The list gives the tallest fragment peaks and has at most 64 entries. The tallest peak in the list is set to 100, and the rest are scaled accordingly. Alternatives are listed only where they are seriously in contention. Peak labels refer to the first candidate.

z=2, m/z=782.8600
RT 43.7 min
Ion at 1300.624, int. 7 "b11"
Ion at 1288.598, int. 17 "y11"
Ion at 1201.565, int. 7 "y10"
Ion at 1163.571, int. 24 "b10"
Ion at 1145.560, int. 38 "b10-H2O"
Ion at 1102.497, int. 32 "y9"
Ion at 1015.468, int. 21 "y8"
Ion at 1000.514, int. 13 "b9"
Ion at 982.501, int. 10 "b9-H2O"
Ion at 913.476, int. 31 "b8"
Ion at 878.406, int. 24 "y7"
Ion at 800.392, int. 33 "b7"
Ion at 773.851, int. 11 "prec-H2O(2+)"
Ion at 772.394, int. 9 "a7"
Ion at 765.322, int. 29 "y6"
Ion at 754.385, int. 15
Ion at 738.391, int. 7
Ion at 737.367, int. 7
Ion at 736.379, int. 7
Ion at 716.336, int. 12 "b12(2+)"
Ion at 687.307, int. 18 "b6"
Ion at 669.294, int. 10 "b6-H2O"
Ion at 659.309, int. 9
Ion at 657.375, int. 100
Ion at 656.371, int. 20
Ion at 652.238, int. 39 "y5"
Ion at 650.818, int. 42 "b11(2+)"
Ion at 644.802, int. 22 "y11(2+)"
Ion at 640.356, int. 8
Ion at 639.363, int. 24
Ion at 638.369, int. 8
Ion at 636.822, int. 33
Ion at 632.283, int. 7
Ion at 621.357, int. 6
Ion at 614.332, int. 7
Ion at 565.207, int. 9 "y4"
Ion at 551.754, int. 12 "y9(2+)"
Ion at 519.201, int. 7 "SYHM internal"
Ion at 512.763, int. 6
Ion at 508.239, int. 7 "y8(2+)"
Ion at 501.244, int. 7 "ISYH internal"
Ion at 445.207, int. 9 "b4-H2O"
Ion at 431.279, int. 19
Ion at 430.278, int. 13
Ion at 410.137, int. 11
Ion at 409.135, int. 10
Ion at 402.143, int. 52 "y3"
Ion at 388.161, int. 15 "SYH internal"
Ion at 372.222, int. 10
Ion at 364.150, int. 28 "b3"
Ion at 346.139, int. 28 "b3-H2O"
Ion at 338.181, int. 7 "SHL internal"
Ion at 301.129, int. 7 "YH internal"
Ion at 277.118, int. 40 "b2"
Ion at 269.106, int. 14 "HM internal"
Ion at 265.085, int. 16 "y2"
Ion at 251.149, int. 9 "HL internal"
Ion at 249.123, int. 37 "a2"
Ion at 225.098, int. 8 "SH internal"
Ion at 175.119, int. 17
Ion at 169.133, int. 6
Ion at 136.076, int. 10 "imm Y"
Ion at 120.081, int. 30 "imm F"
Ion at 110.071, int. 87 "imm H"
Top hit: FESVSHLISYHMD
Confidence: 0.99
Modifications: none
Matched intensity: 72%
Bonds covered: 11 of 12
Precursor neutral mass: 1563.705 Da

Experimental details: The sample under study is from Homo sapiens. Precursor fragmentation: HCD.